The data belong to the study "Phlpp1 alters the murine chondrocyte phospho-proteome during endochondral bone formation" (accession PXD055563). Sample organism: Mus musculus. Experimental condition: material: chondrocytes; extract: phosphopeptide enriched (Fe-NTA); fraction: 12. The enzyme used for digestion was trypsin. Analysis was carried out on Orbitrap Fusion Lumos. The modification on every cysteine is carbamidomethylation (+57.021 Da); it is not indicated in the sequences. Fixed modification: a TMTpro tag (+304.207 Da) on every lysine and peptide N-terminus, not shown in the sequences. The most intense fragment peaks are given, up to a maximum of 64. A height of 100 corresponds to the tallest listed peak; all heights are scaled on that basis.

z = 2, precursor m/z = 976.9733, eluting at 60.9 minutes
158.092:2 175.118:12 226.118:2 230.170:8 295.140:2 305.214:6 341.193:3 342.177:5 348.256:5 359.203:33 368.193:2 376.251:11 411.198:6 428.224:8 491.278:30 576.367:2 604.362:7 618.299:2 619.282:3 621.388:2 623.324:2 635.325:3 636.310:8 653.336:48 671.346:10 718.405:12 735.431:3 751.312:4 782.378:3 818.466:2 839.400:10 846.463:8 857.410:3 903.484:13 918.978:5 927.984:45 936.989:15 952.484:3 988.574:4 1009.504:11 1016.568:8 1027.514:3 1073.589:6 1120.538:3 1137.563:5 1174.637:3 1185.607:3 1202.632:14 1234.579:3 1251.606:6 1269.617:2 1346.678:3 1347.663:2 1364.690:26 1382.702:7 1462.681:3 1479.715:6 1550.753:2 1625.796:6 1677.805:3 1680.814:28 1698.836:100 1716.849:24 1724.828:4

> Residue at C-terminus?
R (arginine).

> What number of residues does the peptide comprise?
15 residues in total.

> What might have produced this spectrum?
- ADLNQGIGEPQS[+79.9663]PSR (prob. 99%)

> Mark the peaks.
y1-NH3+	158.092
y1+	175.118
internal PQ	226.118
intact tag	305.214
y3-H2O+	341.193
y3-NH3+	342.177
a1+	348.256
y3+	359.203
b1+	376.251
y4-H3PO4+	428.224
b2+	491.278
a3+	576.367
b3+	604.362
y6-H3PO4+	653.336
b4+	718.405
y6+	751.312
y7-H3PO4+	782.378
a5+	818.466
y8-H3PO4+	839.400
b5+	846.463
b6+	903.484
prec-H3PO4++	927.984
y9-H3PO4+	952.484
a7+	988.574
y10-H3PO4+	1009.504
b7+	1016.568
b8+	1073.589
y11-H3PO4+	1137.563
a9+	1174.637
b9-NH3+	1185.607
b9+	1202.632
y12-H3PO4+	1251.606
y13-H3PO4+	1364.690
y14-H3PO4+	1479.715

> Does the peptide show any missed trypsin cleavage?
No site was missed.

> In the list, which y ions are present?
y1, y3 and y6.

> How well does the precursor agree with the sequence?
Taking 976.9735 as the calculated m/z, the error equals -0.2 ppm.